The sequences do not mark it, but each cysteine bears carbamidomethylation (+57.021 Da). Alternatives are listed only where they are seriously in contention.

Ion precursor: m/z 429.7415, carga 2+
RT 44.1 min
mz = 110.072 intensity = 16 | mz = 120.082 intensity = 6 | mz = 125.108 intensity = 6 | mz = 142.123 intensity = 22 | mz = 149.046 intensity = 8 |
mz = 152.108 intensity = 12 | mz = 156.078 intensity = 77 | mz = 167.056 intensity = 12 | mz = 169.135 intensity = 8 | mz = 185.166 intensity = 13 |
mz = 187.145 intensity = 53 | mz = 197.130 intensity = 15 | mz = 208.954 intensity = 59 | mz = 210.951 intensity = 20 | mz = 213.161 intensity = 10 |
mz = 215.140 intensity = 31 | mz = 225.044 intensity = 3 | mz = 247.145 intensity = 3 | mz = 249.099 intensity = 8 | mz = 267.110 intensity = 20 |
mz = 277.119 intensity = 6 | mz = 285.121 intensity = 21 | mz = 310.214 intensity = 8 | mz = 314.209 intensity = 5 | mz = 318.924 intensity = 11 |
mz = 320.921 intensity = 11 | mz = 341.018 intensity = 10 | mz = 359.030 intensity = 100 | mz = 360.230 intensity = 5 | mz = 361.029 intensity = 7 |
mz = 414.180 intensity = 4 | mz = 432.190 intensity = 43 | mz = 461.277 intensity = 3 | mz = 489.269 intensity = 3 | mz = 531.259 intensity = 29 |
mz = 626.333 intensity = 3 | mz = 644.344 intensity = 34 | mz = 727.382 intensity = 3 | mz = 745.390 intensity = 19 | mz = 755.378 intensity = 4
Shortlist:
1. LTLVFEH	99%
Modified residues: none | Chemical formula: C41H63N9O11 | Calculated monoisotopic mass: 857.4647 Da | Mass error: +4.4 ppm | Explained intensity: 58% | From protein: Cyclin-dependent kinase 6 (CDK6, Q00534)
Fragment ions:
- 110.072: imm. H
- 120.082: imm. F
- 156.078: y1+
- 185.166: int LV-CO
- 187.145: a2+
- 197.130: b2-H2O+
- 213.161: int LV
- 215.140: b2+
- 247.145: int VF
- 267.110: y2-H2O+
- 277.119: int FE
- 285.121: y2+
- 310.214: b3-H2O+
- 314.209: int TLV
- 360.230: int LVF
- 414.180: y3-H2O+
- 432.190: y3+
- 461.277: int TLVF
- 531.259: y4+
- 626.333: y5-H2O+
- 644.344: y5+
- 727.382: y6-H2O+
- 745.390: y6+

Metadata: Biological source: Homo sapiens. Fragment ions were generated by HCD.